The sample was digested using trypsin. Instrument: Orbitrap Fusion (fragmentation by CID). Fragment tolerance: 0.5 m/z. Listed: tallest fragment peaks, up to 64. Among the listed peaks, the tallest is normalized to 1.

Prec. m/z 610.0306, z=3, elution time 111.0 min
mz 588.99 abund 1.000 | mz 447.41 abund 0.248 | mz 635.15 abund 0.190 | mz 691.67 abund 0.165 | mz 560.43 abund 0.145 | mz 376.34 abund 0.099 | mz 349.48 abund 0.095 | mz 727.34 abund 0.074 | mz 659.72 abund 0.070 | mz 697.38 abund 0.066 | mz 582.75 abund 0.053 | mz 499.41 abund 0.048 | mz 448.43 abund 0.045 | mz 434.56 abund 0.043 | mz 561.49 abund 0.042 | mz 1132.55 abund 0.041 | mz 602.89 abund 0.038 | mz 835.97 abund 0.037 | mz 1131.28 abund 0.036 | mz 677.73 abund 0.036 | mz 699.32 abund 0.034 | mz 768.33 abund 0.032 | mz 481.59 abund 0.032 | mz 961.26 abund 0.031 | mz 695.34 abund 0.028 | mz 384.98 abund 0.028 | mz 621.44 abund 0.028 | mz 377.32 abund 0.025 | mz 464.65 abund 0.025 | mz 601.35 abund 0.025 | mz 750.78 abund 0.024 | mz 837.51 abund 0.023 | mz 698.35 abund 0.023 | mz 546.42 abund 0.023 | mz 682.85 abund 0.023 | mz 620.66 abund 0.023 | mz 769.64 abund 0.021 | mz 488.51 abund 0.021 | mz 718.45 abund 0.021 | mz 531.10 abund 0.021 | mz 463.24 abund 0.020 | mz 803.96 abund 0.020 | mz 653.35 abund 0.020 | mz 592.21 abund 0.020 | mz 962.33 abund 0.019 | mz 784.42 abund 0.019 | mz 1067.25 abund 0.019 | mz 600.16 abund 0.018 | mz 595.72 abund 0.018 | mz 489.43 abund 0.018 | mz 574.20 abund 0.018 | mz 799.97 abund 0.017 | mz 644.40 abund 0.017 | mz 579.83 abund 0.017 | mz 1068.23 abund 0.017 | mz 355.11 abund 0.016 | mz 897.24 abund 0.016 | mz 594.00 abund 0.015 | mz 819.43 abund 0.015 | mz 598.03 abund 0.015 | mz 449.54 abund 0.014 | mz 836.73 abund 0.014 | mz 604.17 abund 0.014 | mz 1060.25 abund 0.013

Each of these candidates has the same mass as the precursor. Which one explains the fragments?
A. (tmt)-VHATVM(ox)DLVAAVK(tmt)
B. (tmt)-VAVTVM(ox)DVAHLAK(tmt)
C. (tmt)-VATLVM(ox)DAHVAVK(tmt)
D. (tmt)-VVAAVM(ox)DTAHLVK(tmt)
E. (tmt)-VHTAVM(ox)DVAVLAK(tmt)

Answer B: (tmt)-VAVTVM(ox)DVAHLAK(tmt).

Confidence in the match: 0.99
Peaks accounted for: y1 376.34, y2 447.41, y3 560.43, y4 697.38, y4²⁺ 349.48, y5 768.33, b3 499.41, b5 699.32, b10²⁺ 635.15, b11²⁺ 691.67, y1 13C 377.32, y2 13C 448.43, y3 13C 561.49, y4 13C 698.35